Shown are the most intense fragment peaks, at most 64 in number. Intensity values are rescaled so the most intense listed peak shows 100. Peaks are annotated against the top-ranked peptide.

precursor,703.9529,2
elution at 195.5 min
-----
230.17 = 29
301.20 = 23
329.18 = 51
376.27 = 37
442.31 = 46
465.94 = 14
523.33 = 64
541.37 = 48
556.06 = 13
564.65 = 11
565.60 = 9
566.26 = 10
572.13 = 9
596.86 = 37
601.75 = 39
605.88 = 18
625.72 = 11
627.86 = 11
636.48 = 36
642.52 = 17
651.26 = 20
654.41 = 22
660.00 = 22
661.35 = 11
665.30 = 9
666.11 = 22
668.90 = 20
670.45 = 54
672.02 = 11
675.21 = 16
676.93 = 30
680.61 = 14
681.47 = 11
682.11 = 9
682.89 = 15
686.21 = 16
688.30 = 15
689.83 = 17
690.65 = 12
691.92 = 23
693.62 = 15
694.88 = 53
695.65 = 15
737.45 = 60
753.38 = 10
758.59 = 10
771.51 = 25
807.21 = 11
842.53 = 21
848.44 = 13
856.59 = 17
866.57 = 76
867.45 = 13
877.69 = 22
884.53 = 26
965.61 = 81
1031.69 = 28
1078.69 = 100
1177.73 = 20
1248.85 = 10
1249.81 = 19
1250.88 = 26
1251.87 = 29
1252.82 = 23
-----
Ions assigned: 376.27 (y1 +K[TMT6plex]) | 523.33 (y2 +F) | 636.48 (y3 +L) | 737.45 (y4 +T) | 866.57 (y5 +E) | 965.61 (y6 +V) | 1078.69 (y7 +I) | 329.18 (b1 +[TMT6plex]-V) | 442.31 (b2 +I) | 541.37 (b3 +V) | 670.45 (b4 +E) | 771.51 (b5 +T) | 884.53 (b6 +L) | 1031.69 (b7 +F) | 753.38 (b5-H2O) | 301.20 (a1) | 856.59 (a6) | 694.88 (precursor-H2O++) | 867.45 (y5 M+1)
Top candidate: [TMT6plex]-VIVETLFK[TMT6plex] - 99%
Bond coverage: 7 of 7; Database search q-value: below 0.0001; Observed mass: 1405.891 Da

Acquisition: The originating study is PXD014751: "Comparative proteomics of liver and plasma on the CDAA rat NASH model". Taxonomy: Rattus norvegicus. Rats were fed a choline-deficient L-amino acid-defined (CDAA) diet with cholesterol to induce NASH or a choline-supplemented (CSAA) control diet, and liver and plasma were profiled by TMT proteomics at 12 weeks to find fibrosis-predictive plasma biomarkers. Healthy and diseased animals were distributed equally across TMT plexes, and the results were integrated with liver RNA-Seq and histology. Conditions of this sample: strain: Han Wistar (RjHan:WI); time: 12 weeks on diet; diet: CDAA and CSAA animals mixed in one TMT plex. Proteolytic enzyme: trypsin. Acquisition details: instrument Orbitrap Fusion Lumos, fragmentation CID. Fragment tolerance: 0.5 m/z.